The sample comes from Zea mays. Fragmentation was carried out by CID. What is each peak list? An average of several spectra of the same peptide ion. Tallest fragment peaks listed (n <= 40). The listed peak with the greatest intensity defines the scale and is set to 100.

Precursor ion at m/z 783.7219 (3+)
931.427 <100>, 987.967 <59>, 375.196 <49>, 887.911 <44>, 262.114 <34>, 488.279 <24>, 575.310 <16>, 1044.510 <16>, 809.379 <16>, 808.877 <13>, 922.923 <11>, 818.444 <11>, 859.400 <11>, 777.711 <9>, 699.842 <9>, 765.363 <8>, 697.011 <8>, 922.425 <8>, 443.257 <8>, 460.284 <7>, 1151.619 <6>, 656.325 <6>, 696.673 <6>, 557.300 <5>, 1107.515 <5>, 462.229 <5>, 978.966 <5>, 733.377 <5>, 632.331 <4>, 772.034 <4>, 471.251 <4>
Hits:
1. FNIISGTSMSC[+57.0215]PHVSGIAAMLR (0.99)
Molecular formula: C100H165N29O30S3
Calculated monoisotopic mass: 2348.1439 Da
Order not shown by the fragments: F1-N2, P12-V14, S15-R22
Peak identities:
b2	262.114
b3	375.196
a4	460.284
b4-NH3	471.251
b4	488.279
b5-H2O	557.300
b5	575.310
b6	632.331
y12++	656.325
y20+++	696.673
y20+++ isotope	697.011
y13++	699.842
b7	733.377
y14++	765.363
parent-H2O+++	777.711
y15++	808.877
y15++ isotope	809.379
y8	818.444
y16++	859.400
y17++	887.911
y18-H2O++	922.425
y18-H2O++ isotope	922.923
y18++	931.427
y19-H2O++	978.966
y19++	987.967
y20++	1044.510
y11	1151.619